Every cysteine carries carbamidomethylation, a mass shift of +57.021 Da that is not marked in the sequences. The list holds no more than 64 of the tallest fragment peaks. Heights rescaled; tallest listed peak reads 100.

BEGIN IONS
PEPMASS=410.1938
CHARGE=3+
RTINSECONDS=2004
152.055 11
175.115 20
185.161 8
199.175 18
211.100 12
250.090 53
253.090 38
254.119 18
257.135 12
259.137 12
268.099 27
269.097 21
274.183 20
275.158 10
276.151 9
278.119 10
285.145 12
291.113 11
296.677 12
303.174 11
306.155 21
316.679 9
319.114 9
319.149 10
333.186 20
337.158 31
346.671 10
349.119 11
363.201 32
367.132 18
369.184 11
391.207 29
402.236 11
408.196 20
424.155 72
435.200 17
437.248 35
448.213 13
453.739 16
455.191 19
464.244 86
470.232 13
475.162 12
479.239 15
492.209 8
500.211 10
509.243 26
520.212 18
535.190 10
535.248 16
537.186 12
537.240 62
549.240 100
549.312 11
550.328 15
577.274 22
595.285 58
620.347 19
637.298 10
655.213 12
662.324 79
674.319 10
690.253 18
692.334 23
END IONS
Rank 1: DHNGLPMTSTR
ID confidence: 0.99
Not ruled out: -
Modifications: none | Molecular formula: C49H81N17O18S | Calculated monoisotopic mass: 1227.5666 Da | Mass error: -5.7 ppm | Share of listed intensity explained: 37% | Bond coverage: 8 of 10 | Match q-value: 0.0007 | Protein match: Tail tubular protein B (gp34, A9J7C0) | Organism: Pseudomonas phage | Precursor neutral mass: 1227.560 Da | Residues the ladder does not order: D1-H2, S9-T10
Fragment ions:
| m/z | ion |
|---|---|
| 175.115 | y1 |
| 363.201 | y3 |
| 464.244 | y4 |
| 595.285 | y5 |
| 692.334 | y6 |
| 346.671 | y6 2+ |
| 253.090 | b2 |
| 367.132 | b3 |
| 424.155 | b4 |
| 537.240 | b5 |
| 259.137 | y2-NH3 |
| 577.274 | y5-H2O |
| 674.319 | y6-H2O |
| 349.119 | b3-H2O |
| 520.212 | b5-NH3 |
| 509.243 | a5 |

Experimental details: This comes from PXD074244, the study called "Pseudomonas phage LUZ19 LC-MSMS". The sample was taken from Pseudomonas phage LUZ19. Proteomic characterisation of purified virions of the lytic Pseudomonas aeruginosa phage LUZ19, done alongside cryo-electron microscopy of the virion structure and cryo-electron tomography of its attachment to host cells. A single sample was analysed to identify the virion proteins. Proteolysis was carried out with trypsin. These spectra were measured on impact II.